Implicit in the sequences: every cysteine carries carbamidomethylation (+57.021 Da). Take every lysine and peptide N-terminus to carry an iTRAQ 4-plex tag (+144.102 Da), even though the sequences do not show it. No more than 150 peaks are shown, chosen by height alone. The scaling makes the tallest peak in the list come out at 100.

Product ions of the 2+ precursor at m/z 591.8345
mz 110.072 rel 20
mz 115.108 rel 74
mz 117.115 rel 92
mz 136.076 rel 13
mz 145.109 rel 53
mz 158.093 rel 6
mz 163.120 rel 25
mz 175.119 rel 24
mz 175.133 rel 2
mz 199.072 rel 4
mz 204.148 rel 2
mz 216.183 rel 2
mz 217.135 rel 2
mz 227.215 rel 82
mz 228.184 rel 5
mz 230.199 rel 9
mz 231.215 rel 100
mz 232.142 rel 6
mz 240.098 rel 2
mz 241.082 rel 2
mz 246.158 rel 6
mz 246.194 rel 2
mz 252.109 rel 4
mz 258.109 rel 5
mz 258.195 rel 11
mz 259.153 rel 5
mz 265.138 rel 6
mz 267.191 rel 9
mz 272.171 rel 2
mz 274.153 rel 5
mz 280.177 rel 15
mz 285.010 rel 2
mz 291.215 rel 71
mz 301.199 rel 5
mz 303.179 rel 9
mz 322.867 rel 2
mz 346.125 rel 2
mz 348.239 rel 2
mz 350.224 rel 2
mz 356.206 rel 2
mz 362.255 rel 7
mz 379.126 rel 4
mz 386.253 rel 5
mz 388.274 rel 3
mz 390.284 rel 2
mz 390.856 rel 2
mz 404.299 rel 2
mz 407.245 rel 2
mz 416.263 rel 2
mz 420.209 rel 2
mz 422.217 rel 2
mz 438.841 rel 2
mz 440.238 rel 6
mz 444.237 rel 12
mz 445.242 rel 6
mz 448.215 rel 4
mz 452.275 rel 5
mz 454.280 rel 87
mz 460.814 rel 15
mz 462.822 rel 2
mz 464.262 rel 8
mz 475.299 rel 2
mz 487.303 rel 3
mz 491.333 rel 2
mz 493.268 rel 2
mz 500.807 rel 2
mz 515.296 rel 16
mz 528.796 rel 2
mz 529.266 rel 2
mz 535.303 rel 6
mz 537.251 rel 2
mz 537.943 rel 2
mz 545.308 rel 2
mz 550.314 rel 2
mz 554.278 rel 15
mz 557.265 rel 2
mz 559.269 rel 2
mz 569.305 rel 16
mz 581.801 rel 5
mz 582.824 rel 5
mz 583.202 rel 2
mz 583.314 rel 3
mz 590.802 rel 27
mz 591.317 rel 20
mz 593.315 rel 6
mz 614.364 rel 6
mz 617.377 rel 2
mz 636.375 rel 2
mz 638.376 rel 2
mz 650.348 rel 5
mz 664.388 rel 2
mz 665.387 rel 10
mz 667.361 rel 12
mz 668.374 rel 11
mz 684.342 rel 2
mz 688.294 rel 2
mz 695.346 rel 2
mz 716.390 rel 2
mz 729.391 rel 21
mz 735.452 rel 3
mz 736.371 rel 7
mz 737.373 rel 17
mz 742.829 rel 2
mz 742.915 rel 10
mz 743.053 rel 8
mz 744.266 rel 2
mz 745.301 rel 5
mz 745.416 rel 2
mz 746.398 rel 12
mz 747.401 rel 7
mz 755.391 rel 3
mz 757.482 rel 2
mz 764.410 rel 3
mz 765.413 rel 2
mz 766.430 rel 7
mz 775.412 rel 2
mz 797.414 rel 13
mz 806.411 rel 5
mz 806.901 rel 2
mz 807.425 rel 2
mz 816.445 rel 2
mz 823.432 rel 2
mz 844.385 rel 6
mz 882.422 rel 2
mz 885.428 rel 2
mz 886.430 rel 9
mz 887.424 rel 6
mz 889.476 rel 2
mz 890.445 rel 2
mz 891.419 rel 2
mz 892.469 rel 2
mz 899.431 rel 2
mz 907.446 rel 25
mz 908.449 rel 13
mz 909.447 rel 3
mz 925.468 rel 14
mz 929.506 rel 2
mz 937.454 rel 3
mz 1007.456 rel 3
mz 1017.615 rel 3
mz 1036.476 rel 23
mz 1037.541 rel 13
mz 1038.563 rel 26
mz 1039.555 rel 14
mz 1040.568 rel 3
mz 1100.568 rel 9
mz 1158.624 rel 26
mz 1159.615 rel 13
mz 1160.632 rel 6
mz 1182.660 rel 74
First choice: IQEVDYK (0.99)
Mods: only the fixed ones
Formula: C48[13C]6H87N11[15N]2O16
Calculated mass: 1181.6536 Da
Precursor mass error: +0.7 ppm
Bonds covered: 6 of 6
Organism: Neisseria gonorrhoeae
Order not shown by the fragments: none
Fragment assignments: tag reporter at 115.11 | tag reporter at 117.12 | imm Y at 136.08 | cleaved tag at 145.11 | a1 at 230.20 | b1 at 258.20 | y1 at 291.22 | b2 at 386.25 | y2 at 454.28 | a3 at 487.30 | b3 at 515.30 | y3 at 569.31 | precursor-H2O++ at 582.82 | precursor-NH3++ at 583.31 | b4 at 614.36 | y4 at 668.37 | b5 at 729.39 | y5 at 797.41 | y6 at 925.47 | precursor at 1182.66

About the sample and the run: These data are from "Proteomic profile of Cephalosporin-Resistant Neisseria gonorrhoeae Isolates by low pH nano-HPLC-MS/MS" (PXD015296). The biological source of the sample is Neisseria gonorrhoeae. Conditions of this sample: material: cells; medium: GC agar; time: 20 h growth; extract: whole-cell lysate, tryptic peptides; itraq channels: reference strain ATCC 49226 (114) and three cephalosporin-resistant clinical isolates (115, 116, 117). Peptides were generated by digestion with trypsin. Source instrument: Q Exactive.